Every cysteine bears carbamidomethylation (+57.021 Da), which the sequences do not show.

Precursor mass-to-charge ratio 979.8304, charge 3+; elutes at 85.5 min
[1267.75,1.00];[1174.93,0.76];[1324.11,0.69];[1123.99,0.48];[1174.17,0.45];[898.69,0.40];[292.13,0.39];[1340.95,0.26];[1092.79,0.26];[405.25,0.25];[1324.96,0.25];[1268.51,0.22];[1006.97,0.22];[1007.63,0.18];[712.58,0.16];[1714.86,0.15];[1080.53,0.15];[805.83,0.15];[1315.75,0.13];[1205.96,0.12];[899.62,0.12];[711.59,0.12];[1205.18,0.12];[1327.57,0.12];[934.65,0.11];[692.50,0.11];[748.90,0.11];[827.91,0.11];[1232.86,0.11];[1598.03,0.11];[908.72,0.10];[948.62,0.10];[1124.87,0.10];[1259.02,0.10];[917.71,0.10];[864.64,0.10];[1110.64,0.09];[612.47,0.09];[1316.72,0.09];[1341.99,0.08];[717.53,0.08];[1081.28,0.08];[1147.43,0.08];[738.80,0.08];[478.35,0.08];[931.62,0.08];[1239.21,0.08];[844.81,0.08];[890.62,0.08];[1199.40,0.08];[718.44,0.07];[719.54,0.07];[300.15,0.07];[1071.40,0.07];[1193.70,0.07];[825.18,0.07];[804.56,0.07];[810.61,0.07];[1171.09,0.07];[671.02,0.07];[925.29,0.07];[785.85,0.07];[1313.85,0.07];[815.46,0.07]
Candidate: YQLWTSFTDWIRPGFQTVVHSVNR
Confidence: 99%
Also possible: none
Mods: none | Molecular formula: C137H197N37O36 | Bond coverage: 13 of 23 | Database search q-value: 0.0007 | Precursor neutral mass: 2936.469 Da | Residues the ladder does not order: Y1-Q2, T8-D9, P13-T17, H20-R24
Fragment matches: b(2) 292.13 | b(3) 405.25 | y(5) 612.47 | y(12)++ 671.02 | b(5) 692.50 | y(6) 711.59 | y(13)++ 748.90 | y(14)++ 805.83 | y(7) 810.61 | y(15)++ 898.69 | y(17)++ 1006.97 | y(18)-H2O++ 1071.40 | y(18)++ 1080.53 | y(19)++ 1123.99 | y(20)++ 1174.17 | y(22)++ 1324.11 | y(12) 1340.95 | y(12) M+1 1341.99 | b(12) 1598.03

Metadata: Source species: Ovis aries. Conditions of this sample: strain: Ile-de-France; material: granulosa cells from preovulatory follicles; fraction: gel band 3. For digestion, trypsin was used. Analysis was carried out on LTQ Orbitrap Velos. Fragment tolerance: 0.5 m/z.